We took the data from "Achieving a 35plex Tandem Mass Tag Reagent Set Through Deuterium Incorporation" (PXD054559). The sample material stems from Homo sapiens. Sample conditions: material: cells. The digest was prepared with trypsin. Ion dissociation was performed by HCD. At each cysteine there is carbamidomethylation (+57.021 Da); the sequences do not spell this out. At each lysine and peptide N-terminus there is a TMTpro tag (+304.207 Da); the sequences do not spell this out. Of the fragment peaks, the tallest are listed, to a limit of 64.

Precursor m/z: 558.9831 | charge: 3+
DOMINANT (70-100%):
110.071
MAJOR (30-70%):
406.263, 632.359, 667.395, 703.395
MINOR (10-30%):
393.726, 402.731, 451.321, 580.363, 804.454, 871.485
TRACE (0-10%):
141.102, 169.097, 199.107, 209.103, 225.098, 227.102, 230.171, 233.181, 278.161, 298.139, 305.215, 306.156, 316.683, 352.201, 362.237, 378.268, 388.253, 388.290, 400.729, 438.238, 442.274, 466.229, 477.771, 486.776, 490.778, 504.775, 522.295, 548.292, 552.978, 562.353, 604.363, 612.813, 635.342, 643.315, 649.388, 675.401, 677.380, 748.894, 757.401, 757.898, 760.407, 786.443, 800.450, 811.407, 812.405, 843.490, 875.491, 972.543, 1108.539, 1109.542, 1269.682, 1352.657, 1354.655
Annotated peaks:
* 451.321 = y1 +K
* 580.363 = y2 +E
* 667.395 = y3 +S
* 804.454 = y4 +H
* 402.731 = y4++
* 875.491 = y5 +A
* 972.543 = y6 +P
* 486.776 = y6++
* 522.295 = y7++ +A
* 1269.682 = y9 +PE
* 635.342 = y9++
* 406.263 = b1 +T
* 632.359 = b3 +PE
* 703.395 = b4 +A
* 800.450 = b5 +P
* 871.485 = b6 +A
* 504.775 = b7++ +H
* 548.292 = b8++ +S
* 612.813 = b9++ +E
* 562.353 = y2-H2O
* 649.388 = y3-H2O
* 786.443 = y4-H2O
* 393.726 = y4-H2O++
* 477.771 = y6-H2O++
* 378.268 = a1
* 604.363 = a3
* 675.401 = a4
* 843.490 = a6
* 552.978 = parent-H2O+++
* 141.102 = AP-CO internal
* 169.097 = AP internal
* 199.107 = PE-CO internal
* 209.103 = AH internal
* 225.098 = HS internal
* 227.102 = PE internal
* 298.139 = PEA internal
* 306.156 = PAH internal
* 466.229 = PEAPA internal
* 110.071 = imm. H
* 305.215 = whole tag
Top candidate: TPEAPAHSEK [high]
Mods: only the fixed ones
Formula: C61[13C]14H121N15[15N]4O23
Matched intensity: 88%
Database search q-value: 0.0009
Observed mass: 1673.927 Da
Residues the ladder does not order: P2-E3